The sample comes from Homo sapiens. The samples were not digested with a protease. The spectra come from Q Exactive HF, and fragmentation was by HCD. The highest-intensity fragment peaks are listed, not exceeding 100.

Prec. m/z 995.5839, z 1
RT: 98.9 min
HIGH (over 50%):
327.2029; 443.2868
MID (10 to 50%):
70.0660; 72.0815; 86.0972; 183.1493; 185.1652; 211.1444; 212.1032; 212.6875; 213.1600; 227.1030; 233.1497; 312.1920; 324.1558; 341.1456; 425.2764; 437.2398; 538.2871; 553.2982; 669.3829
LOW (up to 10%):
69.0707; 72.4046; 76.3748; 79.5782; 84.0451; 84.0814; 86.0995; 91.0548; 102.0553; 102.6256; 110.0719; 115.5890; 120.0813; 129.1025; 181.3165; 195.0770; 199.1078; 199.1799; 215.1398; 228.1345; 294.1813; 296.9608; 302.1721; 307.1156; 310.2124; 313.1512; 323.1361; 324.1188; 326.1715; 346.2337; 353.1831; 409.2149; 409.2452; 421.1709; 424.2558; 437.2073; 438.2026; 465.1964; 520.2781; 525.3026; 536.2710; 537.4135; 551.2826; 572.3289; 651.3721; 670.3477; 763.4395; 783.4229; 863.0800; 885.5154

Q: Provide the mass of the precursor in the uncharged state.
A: Multiplying (m/z − 1.00728) by 1 gives a neutral mass of 994.577 Da.

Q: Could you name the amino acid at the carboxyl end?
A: Leucine or isoleucine (L/I).

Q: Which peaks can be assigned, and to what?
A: 443.2868 y4, 327.2029 b3, 211.1444 int. PI, 212.1032 int. NP, 227.1030 int. PE, 341.1456 int. NPE, 183.1493 int. PI-CO, 669.3829 y6, 312.1920 int. PIT, 213.1600 b2, 233.1497 y2, 437.2398 int. PEPI, 86.0972 imm(L/I), 324.1558 int. PEP, 425.2764 y4-H2O, 72.0815 imm(V), 553.2982 b5, 185.1652 a2, 538.2871 int. PEPIT, 70.0660 imm(P), 199.1078 int. PE-CO, 228.1345 int. IN, 294.1813 int. PIT-H2O, 651.3721 y6-H2O, 536.2710 b5-NH3, 424.2558 b4, 783.4229 y7, 525.3026 a5, 346.2337 y3, 215.1398 y2-H2O, 84.0451 imm(E-H2O), 102.0553 imm(E), 763.4395 b7, 323.1361 int. NPE-H2O, 572.3289 y5

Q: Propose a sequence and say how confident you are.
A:
  VINPEPITL (99%)